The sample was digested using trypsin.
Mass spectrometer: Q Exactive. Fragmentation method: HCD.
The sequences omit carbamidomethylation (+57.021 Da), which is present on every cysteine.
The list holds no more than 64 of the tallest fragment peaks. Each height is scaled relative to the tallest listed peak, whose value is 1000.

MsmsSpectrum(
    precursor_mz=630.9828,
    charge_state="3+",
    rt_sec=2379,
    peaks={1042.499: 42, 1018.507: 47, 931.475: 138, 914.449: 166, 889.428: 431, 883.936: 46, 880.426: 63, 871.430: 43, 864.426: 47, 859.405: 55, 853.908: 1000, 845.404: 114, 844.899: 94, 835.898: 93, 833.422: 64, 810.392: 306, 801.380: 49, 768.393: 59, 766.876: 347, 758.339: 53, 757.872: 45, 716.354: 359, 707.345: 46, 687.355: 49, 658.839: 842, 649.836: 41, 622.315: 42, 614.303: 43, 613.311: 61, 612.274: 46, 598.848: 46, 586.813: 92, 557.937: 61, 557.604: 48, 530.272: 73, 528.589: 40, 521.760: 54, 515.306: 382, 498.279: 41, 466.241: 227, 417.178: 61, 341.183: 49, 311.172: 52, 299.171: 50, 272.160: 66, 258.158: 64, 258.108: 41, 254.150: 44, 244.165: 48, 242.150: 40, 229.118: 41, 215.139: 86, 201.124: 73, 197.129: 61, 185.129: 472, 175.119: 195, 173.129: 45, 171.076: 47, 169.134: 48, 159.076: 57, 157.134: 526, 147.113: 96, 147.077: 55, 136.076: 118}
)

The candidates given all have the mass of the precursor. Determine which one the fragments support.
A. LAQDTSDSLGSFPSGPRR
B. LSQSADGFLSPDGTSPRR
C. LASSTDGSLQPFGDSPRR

It is C, LASSTDGSLQPFGDSPRR. b and y ions that find a matching peak: 4 for A, 5 for B and 16 for C.

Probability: 99%
What each peak is: y1 175.119; y4 515.306; y4++ 258.158; y6 687.355; y8 931.475; y8++ 466.241; y9++ 530.272; y10++ 586.813; y12++ 658.839; y13++ 716.354; y14++ 766.876; y15++ 810.392; y16++ 853.908; y17++ 889.428; b2 185.129; b3 272.160; y4-NH3 498.279; y5-NH3 613.311; y8-NH3 914.449; y9-NH3 1042.499; y9-NH3++ 521.760; y12-H2O++ 649.836; y13-H2O++ 707.345; y14-H2O++ 757.872; y15-H2O++ 801.380; y16-H2O++ 844.899; y16-NH3++ 845.404; y17-H2O++ 880.426; b3-H2O 254.150; b4-H2O 341.183; a2 157.134; a3 244.165; internal-AS 159.076; internal-SL-CO 173.129; internal-SL 201.124; internal-LQ 242.150; internal-PFGD 417.178